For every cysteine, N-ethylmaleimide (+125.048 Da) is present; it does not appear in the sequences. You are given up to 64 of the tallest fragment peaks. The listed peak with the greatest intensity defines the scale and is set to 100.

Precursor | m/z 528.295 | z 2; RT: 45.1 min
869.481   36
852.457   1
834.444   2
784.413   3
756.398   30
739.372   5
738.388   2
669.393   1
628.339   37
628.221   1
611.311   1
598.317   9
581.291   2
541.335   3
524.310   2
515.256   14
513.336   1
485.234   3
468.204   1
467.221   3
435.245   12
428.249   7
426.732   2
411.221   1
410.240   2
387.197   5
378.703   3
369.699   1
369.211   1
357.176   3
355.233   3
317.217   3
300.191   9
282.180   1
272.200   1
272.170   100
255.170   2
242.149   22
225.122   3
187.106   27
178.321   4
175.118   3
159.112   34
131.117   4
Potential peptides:
  SVLQLQDPR [0.99]
Modified residues: none
Elemental formula: C45H78N14O15
Theoretical neutral mass: 1054.5771 Da
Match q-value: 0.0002
Ion assignments: y2 (272.170), y5 (628.339), y7 (869.481), a2 (159.112), y6 (756.398), b2 (187.106), internal-LQ (242.149), y4 (515.256), y7++ (435.245), b3 (300.191), b4 (428.249), y6-NH3 (739.372), y3 (387.197), internal-LQD (357.176), b5 (541.335), internal-LQL (355.233), b7 (784.413), y1 (175.118), y6++ (378.703), internal-QLQD (485.234), y7-NH3++ (426.732), b4-H2O (410.240), y6-H2O (738.388), b5-NH3 (524.310), y6-H2O++ (369.699), a3 (272.200), b6 (669.393), y5-NH3 (611.311), b3-H2O (282.180), y7-NH3 (852.457), a5 (513.336), b4-NH3 (411.221)

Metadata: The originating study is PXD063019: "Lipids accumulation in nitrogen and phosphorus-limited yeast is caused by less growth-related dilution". Organisms in this study: Yarrowia lipolytica and Rhodotorula toruloides. Conditions of this sample: strain: IFO0880; material: cells; method: label-free data-dependent acquisition, Orbitrap Fusion Lumos. Cleavage enzyme: trypsin. Fragmentation = HCD.